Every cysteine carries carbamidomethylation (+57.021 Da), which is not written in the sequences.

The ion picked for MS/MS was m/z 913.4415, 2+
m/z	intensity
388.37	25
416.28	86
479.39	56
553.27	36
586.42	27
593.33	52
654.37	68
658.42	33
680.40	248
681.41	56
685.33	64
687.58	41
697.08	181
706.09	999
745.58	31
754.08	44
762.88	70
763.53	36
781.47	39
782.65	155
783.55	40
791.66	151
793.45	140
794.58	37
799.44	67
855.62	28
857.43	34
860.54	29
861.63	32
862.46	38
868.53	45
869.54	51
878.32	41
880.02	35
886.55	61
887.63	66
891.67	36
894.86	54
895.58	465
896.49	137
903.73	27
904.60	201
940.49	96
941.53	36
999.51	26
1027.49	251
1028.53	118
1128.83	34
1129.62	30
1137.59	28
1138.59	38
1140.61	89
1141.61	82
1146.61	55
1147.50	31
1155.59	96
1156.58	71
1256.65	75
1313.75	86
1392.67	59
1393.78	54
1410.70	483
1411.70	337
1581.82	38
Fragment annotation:
388.37,a4+
416.28,b4+
479.39,y5+
553.27,b6-NH3+
593.33,y6+
654.37,b7-NH3+
680.40,y7+
681.41,y7+ 13C
697.08,y14-H2O++
706.09,y14++
762.88,y15++
781.47,b8-H2O+
782.65,y16-H2O++
791.66,y16++
793.45,y8+
794.58,y8+ 13C
799.44,b8+
868.53,b9-H2O+
869.54,b9-NH3+
886.55,b9+
904.60,precursor-H2O++
940.49,y9+
941.53,y9+ 13C
1027.49,y10+
1028.53,y10+ 13C
1137.59,y11-H2O+
1138.59,y11-NH3+
1146.61,b11+
1147.50,b11+ 13C
1155.59,y11+
1156.58,y11+ 13C
1256.65,y12+
1313.75,y13+
1392.67,y14-H2O+
1410.70,y14+
1411.70,y14+ 13C
1581.82,y16+
Ranked matches:
1. LMGNPGTQSFLSNSSGTK (99%)
Mods: none; Error: +0.5 ppm; Intensity explained: 74%; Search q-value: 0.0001; Precursor neutral mass: 1824.868 Da; Order not shown by the fragments: L1-M2, S14-K18

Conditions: The sample was obtained from Magallana gigas. Recorded for this sample: material: gill mitochondria; extract: phosphoprotein-enriched mitochondrial proteins. The digest was prepared with trypsin. Fragment masses are of low resolution, good to about 0.5 m/z.